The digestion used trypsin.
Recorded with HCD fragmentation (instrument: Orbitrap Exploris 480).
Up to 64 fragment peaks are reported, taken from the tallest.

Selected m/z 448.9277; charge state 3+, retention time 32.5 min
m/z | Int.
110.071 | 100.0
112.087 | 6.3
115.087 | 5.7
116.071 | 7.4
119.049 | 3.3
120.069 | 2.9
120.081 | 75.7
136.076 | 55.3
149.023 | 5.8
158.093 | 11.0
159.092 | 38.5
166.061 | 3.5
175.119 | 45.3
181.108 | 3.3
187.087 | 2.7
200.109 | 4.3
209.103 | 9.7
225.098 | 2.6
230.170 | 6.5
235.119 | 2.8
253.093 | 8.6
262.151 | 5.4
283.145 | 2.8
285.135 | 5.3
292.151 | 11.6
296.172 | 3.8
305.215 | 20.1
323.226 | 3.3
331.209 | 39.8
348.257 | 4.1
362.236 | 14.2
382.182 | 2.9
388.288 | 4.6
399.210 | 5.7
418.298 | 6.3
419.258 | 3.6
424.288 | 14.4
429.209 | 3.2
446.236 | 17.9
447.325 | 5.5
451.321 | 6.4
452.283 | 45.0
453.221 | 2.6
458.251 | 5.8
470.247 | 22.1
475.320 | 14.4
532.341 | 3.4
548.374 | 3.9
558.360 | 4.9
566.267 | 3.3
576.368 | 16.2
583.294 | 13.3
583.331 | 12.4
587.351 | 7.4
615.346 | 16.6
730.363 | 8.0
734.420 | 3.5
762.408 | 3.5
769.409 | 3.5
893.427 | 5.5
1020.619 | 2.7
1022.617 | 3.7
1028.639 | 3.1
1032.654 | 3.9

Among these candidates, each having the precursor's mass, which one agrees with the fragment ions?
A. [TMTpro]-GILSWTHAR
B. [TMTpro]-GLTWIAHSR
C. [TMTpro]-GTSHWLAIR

Best fit: B
Match counts for b and y ions: 3 for A, 10 for B and 2 for C.

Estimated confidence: very strong, 99%
Interpreted peaks:
110.071,imm(H)
175.119,y1
159.092,imm(W)
470.247,y4
305.215,tag ion
576.368,b3
475.320,b2
362.236,b1
583.331,y5
158.093,y1-NH3
112.087,imm(R-NH3)
399.210,y3
447.325,a2
262.151,y2
558.360,b3-H2O
200.109,y3 2+
548.374,a3
769.409,y6
382.182,y3-NH3
453.221,y4-NH3